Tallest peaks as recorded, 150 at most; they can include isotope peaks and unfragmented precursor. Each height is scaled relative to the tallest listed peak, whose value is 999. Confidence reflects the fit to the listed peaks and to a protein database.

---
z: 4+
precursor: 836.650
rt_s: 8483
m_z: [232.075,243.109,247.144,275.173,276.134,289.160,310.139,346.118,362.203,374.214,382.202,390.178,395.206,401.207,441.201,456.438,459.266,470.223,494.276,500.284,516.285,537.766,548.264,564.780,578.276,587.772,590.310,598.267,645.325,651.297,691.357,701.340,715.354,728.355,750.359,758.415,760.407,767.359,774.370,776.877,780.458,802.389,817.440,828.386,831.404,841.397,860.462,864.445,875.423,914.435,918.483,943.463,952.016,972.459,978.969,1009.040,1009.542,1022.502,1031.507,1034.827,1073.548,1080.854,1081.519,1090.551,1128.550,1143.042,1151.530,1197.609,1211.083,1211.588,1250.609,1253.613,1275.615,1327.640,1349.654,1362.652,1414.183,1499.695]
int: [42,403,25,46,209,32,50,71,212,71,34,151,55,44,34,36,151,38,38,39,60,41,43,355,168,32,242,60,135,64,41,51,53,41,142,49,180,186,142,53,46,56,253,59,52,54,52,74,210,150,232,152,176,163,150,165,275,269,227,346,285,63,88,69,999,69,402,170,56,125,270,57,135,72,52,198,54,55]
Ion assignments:
1128.550,y11+
243.109,b2+
564.780,y11++
1031.507,y10+
362.203,y4+
1362.652,y13+
578.276,y6+
390.178,b3+
914.435,b15-NH3++
750.359,y14++
1275.615,y12+
1211.588,y22++ isotope
802.389,y8-NH3+
1211.083,y22++
1499.695,y14+
701.340,b11++
310.139,PPD internal
275.173,y3+
401.207,y8-H2O++
691.357,y7+
587.772,b9++
Possible identities: {"NQFQELYHNNIAQMLHSFPPDQLTDSGAK": "secure"}
Elemental formula: C147H219N41O47S
Share of listed intensity explained: 36%
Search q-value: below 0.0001
Source protein: E1 ubiquitin-activating enzyme (uba-1, Q27481)
Residues: 762-790
Species: Caenorhabditis elegans

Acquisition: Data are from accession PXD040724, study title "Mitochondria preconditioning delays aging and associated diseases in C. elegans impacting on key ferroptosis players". The sample is from Caenorhabditis elegans. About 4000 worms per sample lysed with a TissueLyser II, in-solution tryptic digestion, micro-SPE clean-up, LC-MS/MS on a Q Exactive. Experimental condition: material: whole worms; extract: tryptic digest of worm lysate. Cleaved with trypsin. These spectra were measured on Q Exactive.